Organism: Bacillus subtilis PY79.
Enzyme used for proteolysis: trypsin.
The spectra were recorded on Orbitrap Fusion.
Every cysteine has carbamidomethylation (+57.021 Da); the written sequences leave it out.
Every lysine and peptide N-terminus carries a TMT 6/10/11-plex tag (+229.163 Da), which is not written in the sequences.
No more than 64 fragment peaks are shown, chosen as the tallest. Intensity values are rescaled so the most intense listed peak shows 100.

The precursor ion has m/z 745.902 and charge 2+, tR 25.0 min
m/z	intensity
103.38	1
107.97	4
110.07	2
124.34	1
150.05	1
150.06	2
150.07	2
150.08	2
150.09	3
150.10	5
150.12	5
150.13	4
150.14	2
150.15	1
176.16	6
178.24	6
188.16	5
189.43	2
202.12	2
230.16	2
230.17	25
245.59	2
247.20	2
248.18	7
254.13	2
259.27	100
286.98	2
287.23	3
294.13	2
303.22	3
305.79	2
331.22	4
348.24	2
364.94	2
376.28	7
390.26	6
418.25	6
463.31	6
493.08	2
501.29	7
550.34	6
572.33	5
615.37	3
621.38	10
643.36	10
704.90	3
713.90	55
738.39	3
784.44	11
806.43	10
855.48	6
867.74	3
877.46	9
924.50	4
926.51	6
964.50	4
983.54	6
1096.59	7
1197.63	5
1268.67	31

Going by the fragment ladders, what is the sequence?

Taking the precursor at m/z 745.902 with its charge of 2+, we get a neutral mass of 1489.789 Da.

With water plus a proton (19.018) as the starting point, the y ladder from the C-terminus reads:
y1 376.28: +357.26 = K(+229.16)
y2 463.31: +87.03 = S
y3 550.34: +87.03 = S
y4 621.38: +71.04 = A
y5 784.44: +163.06 = Y
y6 855.48: +71.04 = A
y7 926.51: +71.03 = A
Final y -> MH+: 564.29 = a gap that this step does not resolve

b ladder (N-terminus first), start = proton (1.007):
b1 331.22: +330.21 = T with the terminal +229.16
b2 418.25: +87.03 = S

Given the precursor mass, the b ion at 418.25 and the y ion at 926.51 break bonds that are 147.04 apart: M(+15.99)

Sequence matched: TSM(ox)AAYASSK (theoretical mass 1489.785 Da).

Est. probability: 99%
Assigned peaks: 230.17 [cleaved tag], 303.22 [a1], 331.22 [b1], 376.28 [y1], 390.26 [a2], 418.25 [b2], 463.31 [y2], 501.29 [b3-CH4SO], 550.34 [y3], 572.33 [b4-CH4SO], 621.38 [y4], 643.36 [b5-CH4SO], 713.90 [prec-CH4SO²⁺], 784.44 [y5], 806.43 [b6-CH4SO], 855.48 [y6], 877.46 [b7-CH4SO], 926.51 [y7], 964.50 [b8-CH4SO], 1096.59 [y9-CH4SO]